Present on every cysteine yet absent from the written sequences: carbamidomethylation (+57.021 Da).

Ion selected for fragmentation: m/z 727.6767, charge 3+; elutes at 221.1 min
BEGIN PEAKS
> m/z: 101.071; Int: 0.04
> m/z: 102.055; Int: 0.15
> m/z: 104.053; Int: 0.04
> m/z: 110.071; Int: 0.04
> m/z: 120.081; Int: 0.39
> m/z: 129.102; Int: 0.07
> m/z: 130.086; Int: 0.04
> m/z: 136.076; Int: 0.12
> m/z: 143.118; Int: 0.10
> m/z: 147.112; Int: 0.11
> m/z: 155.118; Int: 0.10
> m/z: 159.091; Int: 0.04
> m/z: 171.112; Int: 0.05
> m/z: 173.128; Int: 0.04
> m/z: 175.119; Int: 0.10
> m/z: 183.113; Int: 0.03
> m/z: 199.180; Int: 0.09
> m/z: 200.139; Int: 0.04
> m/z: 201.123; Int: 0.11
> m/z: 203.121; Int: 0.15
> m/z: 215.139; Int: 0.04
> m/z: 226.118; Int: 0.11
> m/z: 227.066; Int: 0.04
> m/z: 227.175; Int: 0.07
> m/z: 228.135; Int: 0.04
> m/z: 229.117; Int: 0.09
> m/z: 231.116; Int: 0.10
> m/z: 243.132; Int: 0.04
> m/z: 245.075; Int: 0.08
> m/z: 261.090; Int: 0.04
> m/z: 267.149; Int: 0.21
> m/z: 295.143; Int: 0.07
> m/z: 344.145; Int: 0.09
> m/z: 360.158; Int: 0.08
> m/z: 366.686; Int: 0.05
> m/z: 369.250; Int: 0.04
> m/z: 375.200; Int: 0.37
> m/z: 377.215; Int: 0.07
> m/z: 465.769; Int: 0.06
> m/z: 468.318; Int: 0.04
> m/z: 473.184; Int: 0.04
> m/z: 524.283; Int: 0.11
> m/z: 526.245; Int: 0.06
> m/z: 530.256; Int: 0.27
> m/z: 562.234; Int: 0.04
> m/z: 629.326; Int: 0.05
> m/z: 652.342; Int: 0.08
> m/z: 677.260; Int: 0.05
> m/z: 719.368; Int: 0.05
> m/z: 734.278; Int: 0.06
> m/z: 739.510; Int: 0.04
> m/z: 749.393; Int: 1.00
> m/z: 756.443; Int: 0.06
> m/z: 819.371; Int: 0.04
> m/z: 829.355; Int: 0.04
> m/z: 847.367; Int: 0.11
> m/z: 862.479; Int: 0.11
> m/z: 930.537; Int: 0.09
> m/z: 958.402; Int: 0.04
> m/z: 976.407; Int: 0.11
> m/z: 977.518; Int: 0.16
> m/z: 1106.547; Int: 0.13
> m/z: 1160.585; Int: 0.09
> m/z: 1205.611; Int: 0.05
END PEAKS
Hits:
  VMEMADGIEVEDLPQFTTR	0.99
Modified residues: none | Theoretical neutral mass: 2180.0130 Da | Mass error: -2.1 ppm | Backbone bonds with an ion: 15 of 18 | Neutral mass: 2180.008 Da
Peak assignments:
Imm-Q: 101.071
Imm-E: 102.055
Imm-M: 104.053
Imm-F: 120.081
internal GI-CO: 143.118
internal GI: 171.112
y1: 175.119
internal EV-CO: 201.123
a2: 203.121
internal IE-CO: 215.139
internal PQ: 226.118
internal ED-H2O: 227.066
internal EV: 229.117
b2: 231.116
internal IE: 243.132
internal ED: 245.075
internal ME: 261.090
internal VED: 344.145
b3: 360.158
y6-NH3(2+): 366.686
y6(2+): 375.200
y3: 377.215
b4-H2O: 473.184
y4: 524.283
b5: 562.234
y5: 652.342
b6: 677.260
b7: 734.278
y6: 749.393
a8: 819.371
b8-H2O: 829.355
b8: 847.367
y7: 862.479
b9-H2O: 958.402
b9: 976.407
y8: 977.518
y9: 1106.547
y10: 1205.611

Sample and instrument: Source organism: Homo sapiens. Conditions of this sample: material: cell line; strain: 59M. Peptides were produced with trypsin as the protease. Acquired with HCD fragmentation.